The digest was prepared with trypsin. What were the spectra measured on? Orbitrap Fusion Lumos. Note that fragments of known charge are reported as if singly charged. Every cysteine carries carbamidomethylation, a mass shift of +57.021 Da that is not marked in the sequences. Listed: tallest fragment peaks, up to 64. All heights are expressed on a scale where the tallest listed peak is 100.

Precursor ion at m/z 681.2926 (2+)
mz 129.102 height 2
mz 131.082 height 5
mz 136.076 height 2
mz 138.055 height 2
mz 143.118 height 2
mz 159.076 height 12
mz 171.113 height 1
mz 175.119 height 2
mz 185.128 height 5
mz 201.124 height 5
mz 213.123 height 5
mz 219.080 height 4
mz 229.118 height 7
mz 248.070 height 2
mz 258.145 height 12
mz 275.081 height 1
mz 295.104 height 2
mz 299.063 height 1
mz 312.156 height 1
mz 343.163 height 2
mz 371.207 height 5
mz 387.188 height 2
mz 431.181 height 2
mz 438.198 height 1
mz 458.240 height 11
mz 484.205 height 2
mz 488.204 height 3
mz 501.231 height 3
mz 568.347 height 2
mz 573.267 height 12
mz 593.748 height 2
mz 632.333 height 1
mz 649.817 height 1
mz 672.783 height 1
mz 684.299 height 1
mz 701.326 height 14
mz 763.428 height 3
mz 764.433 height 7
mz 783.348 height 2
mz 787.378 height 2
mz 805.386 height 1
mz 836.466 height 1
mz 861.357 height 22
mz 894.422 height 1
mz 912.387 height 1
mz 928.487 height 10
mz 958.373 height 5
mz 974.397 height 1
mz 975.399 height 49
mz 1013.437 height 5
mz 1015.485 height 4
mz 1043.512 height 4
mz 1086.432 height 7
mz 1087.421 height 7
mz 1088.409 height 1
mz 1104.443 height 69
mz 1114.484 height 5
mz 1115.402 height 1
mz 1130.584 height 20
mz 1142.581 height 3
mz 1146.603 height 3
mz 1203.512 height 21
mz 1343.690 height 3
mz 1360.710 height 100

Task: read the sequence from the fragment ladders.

Charge 2+ and m/z 681.2926 put the neutral mass of the precursor at 1360.571 Da.

From a start of water plus a proton (19.018), the y ions read from the C-terminal end:
y1 185.128: +166.110 = R(+10.01)
y2 371.207: +186.079 = W
y3 458.240: +87.033 = S
y4 573.267: +115.027 = D
y5 701.326: +128.059 = Q
y6 861.357: +160.031 = C(+57.02)
y7 975.399: +114.042 = N
y8 1104.443: +129.044 = E
y9 1203.512: +99.069 = V
Gap from the last y ion to MH+: 158.07 = a gap that may be A + S, or G + T (this step gives no order)

b series, read from the N-terminus, starting from a proton (1.007):
b2 159.076: +158.069 = a gap that may be A + S, or G + T (this step gives no order)
b3 258.145: +99.069 = V
b4 387.188: +129.043 = E
b5 501.231: +114.043 = N

Result: {158.069}VENCQDSWR(+10), incomplete where a mass is shown.

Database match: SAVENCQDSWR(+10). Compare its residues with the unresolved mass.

Gap 158.069 -> SA (158.069)
The peptide's calculated mass is 1360.571 Da.

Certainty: firm, 99%
Peak annotations: [(1104.443, "y8+"), (975.399, "y7+"), (861.357, "y6+"), (1203.512, "y9+"), (701.326, "y5+"), (258.145, "b3+"), (159.076, "b2+"), (573.267, "y4+"), (458.240, "y3+"), (1087.421, "y8-NH3+"), (1086.432, "y8-H2O+"), (229.118, "VE internal"), (958.373, "y7-NH3+"), (185.128, "y1+"), (131.082, "a2+"), (371.207, "y2+"), (201.124, "VE-CO internal"), (488.204, "y7++"), (501.231, "b5+"), (387.188, "b4+"), (593.748, "y9-NH3++"), (484.205, "b5-NH3+"), (343.163, "VEN internal"), (431.181, "y6++"), (143.118, "AV-CO internal"), (171.113, "AV internal"), (684.299, "y5-NH3+"), (275.081, "NC internal"), (672.783, "prec-NH3++")]